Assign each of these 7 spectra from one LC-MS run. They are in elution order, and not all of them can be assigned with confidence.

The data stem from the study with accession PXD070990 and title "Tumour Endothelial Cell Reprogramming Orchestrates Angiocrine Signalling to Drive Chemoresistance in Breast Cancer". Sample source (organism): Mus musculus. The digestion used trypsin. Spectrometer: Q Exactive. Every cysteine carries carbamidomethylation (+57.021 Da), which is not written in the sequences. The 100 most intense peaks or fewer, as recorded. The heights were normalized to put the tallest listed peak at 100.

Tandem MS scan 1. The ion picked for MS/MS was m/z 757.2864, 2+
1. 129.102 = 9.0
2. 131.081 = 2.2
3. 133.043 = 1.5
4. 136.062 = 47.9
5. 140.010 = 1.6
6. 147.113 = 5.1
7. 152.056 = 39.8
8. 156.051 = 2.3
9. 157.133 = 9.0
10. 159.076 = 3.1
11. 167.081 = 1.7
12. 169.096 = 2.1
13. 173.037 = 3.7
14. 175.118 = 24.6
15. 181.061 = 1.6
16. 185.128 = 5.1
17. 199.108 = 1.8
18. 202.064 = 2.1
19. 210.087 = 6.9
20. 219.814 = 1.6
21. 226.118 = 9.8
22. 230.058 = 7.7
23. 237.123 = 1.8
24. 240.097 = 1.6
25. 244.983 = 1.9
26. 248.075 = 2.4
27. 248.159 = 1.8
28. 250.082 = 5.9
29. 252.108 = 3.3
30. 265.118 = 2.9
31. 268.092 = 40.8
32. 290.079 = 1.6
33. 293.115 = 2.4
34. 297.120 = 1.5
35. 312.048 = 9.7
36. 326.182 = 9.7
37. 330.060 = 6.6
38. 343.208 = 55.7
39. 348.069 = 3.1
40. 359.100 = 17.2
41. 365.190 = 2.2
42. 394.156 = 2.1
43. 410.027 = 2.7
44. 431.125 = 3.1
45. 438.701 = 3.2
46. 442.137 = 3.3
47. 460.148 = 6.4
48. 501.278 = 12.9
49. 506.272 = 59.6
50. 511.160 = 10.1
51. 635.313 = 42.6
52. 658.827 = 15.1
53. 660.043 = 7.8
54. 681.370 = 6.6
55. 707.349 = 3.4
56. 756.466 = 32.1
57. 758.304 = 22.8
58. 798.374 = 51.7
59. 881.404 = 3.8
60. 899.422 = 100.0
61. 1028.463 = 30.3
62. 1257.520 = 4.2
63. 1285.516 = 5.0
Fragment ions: 131.081 a(2) | 133.043 Imm-C(cam) | 159.076 b(2) | 169.096 int. PA | 175.118 y(1) | 237.123 int. TY-CO | 265.118 int. TY | 290.079 int. CE | 293.115 int. YE | 326.182 y(3)-NH3 | 343.208 y(3) | 506.272 y(4) | 635.313 y(5) | 798.374 y(6) | 881.404 y(7)-H2O | 899.422 y(7) | 1028.463 y(8) | 1257.520 y(10)-H3PO4
Suggested sequence: ASS(ph)CETYEYPAR
Estimated confidence: probable, 95%
Modifications: phosphorylation on S3
Explained intensity: 51%
From protein: GRB2-associated-binding protein 2 (Gab2, Q9Z1S8)

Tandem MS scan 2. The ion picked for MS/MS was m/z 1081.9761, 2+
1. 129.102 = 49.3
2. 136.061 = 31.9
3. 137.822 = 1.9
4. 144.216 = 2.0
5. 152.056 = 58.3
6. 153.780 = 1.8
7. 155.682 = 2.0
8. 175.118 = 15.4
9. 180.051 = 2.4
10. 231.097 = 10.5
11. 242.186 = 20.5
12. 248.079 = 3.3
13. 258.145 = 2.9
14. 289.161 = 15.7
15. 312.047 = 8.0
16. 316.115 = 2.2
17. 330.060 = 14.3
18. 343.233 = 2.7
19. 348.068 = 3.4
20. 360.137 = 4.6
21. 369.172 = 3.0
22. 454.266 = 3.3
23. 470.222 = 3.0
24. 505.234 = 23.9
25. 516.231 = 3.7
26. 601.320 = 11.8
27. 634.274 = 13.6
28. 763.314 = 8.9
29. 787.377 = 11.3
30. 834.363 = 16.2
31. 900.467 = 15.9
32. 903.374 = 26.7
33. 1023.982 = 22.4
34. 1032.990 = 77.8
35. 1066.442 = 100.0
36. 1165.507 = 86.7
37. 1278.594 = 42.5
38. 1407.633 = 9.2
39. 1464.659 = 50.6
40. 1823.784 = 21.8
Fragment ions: 175.118 y(1) | 231.097 int. TE | 242.186 b(2) | 289.161 y(2) | 316.115 int. EEG | 343.233 b(3) | 360.137 int. TEE | 454.266 b(4)-H2O | 505.234 y(4) | 601.320 b(5) | 634.274 y(5) | 763.314 y(6) | 787.377 b(7) | 834.363 y(7) | 900.467 b(8) | 903.374 y(8)-H3PO4 | 1032.990 precursor-H3PO4²⁺ | 1066.442 y(9)-H3PO4 | 1165.507 y(10)-H3PO4 | 1278.594 y(11)-H3PO4 | 1407.633 y(12)-H3PO4 | 1464.659 y(13)-H3PO4 | 1823.784 y(16)-H3PO4
Suggested sequence: LKTEEGEIVYS(ph)AEESENR
Estimated confidence: secure, 99%
Modifications: phosphorylation on S11
Explained intensity: 73%
From protein: Heterogeneous nuclear ribonucleoprotein L-like (Hnrnpll, Q921F4)

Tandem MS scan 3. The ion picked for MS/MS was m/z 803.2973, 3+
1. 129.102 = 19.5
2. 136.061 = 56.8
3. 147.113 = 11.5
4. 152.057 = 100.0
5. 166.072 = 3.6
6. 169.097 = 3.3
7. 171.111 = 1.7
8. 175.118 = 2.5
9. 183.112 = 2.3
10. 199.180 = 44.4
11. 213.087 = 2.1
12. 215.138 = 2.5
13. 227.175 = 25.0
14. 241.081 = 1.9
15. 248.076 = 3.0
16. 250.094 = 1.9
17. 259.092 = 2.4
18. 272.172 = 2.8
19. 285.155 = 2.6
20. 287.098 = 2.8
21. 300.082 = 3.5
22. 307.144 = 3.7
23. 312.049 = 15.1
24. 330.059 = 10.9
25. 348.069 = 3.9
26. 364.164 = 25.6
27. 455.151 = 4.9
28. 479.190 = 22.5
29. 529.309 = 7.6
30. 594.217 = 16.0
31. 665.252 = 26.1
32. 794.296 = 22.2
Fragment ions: 129.102 y(1)-H2O | 147.113 y(1) | 171.111 int. GL | 199.180 a(2) | 227.175 b(2) | 241.081 int. EE-H2O | 259.092 int. EE | 285.155 int. NGL | 287.098 int. GDN | 307.144 y(2) | 364.164 y(3) | 479.190 y(4) | 594.217 y(5) | 665.252 y(6) | 794.296 y(7)
Suggested sequence: ILEGDNGLDS(ph)DM(ox)EEEADDGCK
Estimated confidence: probable, 90%
Modifications: phosphorylation on S10 and oxidation on M12
Explained intensity: 50%
From protein: Caspase activity and apoptosis inhibitor 1 (Caap1, Q8VDY9)

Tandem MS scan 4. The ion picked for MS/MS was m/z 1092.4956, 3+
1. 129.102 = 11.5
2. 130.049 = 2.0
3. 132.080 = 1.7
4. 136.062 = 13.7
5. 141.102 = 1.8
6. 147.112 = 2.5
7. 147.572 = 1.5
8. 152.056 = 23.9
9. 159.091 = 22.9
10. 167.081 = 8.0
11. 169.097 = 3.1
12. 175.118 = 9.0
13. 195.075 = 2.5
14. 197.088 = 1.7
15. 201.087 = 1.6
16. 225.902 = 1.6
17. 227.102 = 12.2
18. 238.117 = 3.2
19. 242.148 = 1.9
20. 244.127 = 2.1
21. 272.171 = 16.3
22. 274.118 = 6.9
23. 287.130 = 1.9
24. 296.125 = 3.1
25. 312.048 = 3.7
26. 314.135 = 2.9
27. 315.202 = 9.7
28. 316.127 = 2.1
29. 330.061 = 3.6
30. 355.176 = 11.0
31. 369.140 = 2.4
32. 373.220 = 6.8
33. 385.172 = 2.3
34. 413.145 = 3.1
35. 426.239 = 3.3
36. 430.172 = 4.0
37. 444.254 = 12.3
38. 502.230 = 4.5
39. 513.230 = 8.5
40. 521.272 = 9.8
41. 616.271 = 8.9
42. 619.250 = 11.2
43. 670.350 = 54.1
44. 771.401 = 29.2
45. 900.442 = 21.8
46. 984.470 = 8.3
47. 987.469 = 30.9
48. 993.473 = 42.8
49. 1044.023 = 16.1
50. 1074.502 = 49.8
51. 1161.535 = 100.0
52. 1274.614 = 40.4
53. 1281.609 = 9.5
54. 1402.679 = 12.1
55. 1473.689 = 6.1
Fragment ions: 159.091 Imm-W | 169.097 b(2)-H2O | 175.118 y(1) | 201.087 int. EA | 227.102 int. PE | 242.148 int. QL | 272.171 y(2) | 274.118 int. SW | 296.125 int. PES-H2O | 314.135 int. PES | 316.127 int. WE | 355.176 b(3)-H2O | 373.220 y(3) | 385.172 int. SAPE | 426.239 y(4)-H2O | 430.172 int. WEN | 444.254 y(4) | 502.230 b(4) | 513.230 int. PESAQ | 616.271 b(5) | 619.250 int. PS(ph)PEK | 670.350 y(6) | 771.401 y(7) | 900.442 y(8) | 987.469 y(9) | 1074.502 y(10) | 1161.535 y(11) | 1274.614 y(12) | 1281.609 y(25)-H3PO4²⁺ | 1402.679 y(13)
Suggested sequence: VSWENPS(ph)PEKPSAPESAQLSSSETPEATPR
Estimated confidence: uncertain, 60%
Alternative assignments: VSWENPSPEKPS(ph)APESAQLSSSETPEATPR (outside chance, 35%); VSWENPSPEKPSAPES(ph)AQLSSSETPEATPR (outside chance, 5%)
These differ only in where the modification sits.
From protein: Pleckstrin homology domain-containing family O member 2 (Plekho2, Q8K124)

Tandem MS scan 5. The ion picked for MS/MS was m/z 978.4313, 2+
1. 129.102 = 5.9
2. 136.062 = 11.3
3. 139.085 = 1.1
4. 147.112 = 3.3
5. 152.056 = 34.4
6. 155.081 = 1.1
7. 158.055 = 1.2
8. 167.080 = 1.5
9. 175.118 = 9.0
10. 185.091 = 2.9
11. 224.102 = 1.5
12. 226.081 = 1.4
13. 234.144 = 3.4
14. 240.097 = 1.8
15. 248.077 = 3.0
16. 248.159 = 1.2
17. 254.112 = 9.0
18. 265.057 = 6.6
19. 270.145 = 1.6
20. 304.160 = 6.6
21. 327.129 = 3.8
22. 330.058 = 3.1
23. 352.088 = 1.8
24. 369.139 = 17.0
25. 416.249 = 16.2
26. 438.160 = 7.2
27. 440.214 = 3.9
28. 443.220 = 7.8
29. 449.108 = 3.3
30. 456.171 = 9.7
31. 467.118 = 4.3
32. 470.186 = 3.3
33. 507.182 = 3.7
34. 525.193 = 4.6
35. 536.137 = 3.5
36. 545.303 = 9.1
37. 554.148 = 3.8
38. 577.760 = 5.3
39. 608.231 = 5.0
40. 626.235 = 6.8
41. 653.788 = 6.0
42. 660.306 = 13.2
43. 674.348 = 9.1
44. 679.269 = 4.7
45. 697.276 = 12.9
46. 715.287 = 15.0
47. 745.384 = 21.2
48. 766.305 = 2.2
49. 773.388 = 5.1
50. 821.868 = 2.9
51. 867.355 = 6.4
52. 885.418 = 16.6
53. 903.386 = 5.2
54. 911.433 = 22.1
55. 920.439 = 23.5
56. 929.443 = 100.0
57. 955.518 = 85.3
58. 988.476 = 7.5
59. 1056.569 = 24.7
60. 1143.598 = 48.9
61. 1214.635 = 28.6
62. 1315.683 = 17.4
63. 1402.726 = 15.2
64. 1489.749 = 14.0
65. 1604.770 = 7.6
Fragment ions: 167.080 b(2)-H3PO4 | 175.118 y(1) | 185.091 int. PS | 254.112 b(3)-H3PO4 | 265.057 b(2) | 304.160 y(2) | 352.088 b(3) | 369.139 b(4)-H3PO4 | 449.108 b(4)-H2O | 456.171 b(5)-H3PO4 | 467.118 b(4) | 536.137 b(5)-H2O | 545.303 y(4) | 554.148 b(5) | 674.348 y(5) | 715.287 b(8)-H3PO4 | 745.384 y(6) | 929.443 precursor-H3PO4²⁺ | 955.518 y(8) | 1056.569 y(9) | 1143.598 y(10) | 1214.635 y(11) | 1315.683 y(12) | 1402.726 y(13) | 1489.749 y(14) | 1604.770 y(15)
Suggested sequence: S(ph)PSDSSTASTPIAEQIER
Estimated confidence: probable, 95%
Modifications: phosphorylation on S1
Explained intensity: 64%
From protein: Drebrin (Dbn1, Q9QXS6)

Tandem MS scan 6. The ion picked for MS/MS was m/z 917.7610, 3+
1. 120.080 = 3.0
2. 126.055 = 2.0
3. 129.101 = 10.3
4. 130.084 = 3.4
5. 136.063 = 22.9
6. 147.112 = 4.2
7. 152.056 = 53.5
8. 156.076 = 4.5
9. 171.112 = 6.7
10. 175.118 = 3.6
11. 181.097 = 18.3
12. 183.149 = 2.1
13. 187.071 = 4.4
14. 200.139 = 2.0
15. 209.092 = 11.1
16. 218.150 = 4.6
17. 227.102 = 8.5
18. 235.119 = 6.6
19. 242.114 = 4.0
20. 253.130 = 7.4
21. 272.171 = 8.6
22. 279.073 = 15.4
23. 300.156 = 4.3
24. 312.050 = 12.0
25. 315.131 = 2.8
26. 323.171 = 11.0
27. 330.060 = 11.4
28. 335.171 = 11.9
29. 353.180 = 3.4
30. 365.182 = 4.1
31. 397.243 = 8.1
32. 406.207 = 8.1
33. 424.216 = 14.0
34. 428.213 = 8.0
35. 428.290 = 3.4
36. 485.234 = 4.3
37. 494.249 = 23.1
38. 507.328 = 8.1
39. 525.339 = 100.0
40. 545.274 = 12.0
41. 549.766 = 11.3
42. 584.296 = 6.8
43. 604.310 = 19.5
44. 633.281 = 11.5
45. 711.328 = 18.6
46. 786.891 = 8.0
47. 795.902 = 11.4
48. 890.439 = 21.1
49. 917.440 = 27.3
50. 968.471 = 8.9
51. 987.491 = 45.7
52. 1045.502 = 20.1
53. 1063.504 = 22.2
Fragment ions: 129.101 y(1)-H2O | 130.084 y(1)-NH3 | 147.112 y(1) | 171.112 b(2) | 187.071 int. GE | 200.139 y(2)-H2O | 209.092 int. PE-H2O | 218.150 y(2) | 227.102 int. PE | 279.073 int. PT(ph) | 300.156 b(3) | 315.131 int. GEQ | 323.171 int. PPQ | 353.180 int. PGPT | 424.216 int. TPPQ | 428.213 b(4) | 428.290 y(4) | 485.234 b(5) | 494.249 y(9)²⁺ | 525.339 y(5) | 584.296 y(11)-H3PO4²⁺ | 633.281 y(11)²⁺ | 711.328 b(7) | 795.902 y(15)-H3PO4²⁺ | 890.439 y(8) | 987.491 y(9) | 1045.502 b(11)-H2O | 1063.504 b(11)
Suggested sequence: LGEQGPEPGPTPPQTPT(ph)PPST(ph)PPLAK
Estimated confidence: uncertain, 55%
Alternative assignments: LGEQGPEPGPTPPQTPT(ph)PPS(ph)TPPLAK (outside chance, 25%); LGEQGPEPGPTPPQT(ph)PTPPST(ph)PPLAK (outside chance, 15%); LGEQGPEPGPTPPQT(ph)PTPPS(ph)TPPLAK (outside chance, 5%)
These differ only in where the modification sits.
From protein: Rho GTPase-activating protein 17 (Arhgap17, Q3UIA2)

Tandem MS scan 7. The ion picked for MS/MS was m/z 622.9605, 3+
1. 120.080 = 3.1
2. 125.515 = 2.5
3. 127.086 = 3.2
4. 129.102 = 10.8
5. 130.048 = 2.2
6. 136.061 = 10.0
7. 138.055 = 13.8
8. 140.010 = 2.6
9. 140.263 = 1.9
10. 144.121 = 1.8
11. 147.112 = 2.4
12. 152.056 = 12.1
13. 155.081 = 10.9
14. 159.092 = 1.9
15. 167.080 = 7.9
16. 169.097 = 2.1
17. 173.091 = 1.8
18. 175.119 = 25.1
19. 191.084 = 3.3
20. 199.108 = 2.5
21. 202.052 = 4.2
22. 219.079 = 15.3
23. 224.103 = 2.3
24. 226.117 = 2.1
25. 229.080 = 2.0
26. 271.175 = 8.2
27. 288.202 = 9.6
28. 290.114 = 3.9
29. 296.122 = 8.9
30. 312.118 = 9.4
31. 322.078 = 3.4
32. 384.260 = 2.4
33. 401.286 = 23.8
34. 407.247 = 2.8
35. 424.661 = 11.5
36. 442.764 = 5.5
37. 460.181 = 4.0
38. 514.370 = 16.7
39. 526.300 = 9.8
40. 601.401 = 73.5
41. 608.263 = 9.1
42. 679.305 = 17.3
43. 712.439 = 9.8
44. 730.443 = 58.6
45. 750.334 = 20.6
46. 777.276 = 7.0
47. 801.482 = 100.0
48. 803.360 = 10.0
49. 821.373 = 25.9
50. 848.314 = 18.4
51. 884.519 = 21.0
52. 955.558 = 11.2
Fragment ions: 127.086 a(2) | 155.081 b(2) | 175.119 y(1) | 191.084 int. AM(ox)-CO | 219.079 int. AM(ox) | 224.103 b(3)-H3PO4 | 271.175 y(2)-NH3 | 288.202 y(2) | 290.114 int. AAM(ox) | 322.078 b(3) | 384.260 y(3)-NH3 | 401.286 y(3) | 514.370 y(4) | 601.401 y(5) | 608.263 b(7)-H3PO4 | 679.305 b(8)-H3PO4 | 712.439 y(6)-H2O | 730.443 y(6) | 750.334 b(9)-H3PO4 | 777.276 b(8) | 801.482 y(7) | 821.373 b(10)-H3PO4 | 848.314 b(9) | 884.519 y(8)-CH4SO | 955.558 y(9)-CH4SO
Suggested sequence: GPS(ph)PETGAAAM(ox)AESIIIR
Estimated confidence: probable, 95%
Modifications: phosphorylation on S3 and oxidation on M11
Explained intensity: 77%
From protein: Nuclear protein localization protein 4 homolog (Nploc4, A0A991EQV5)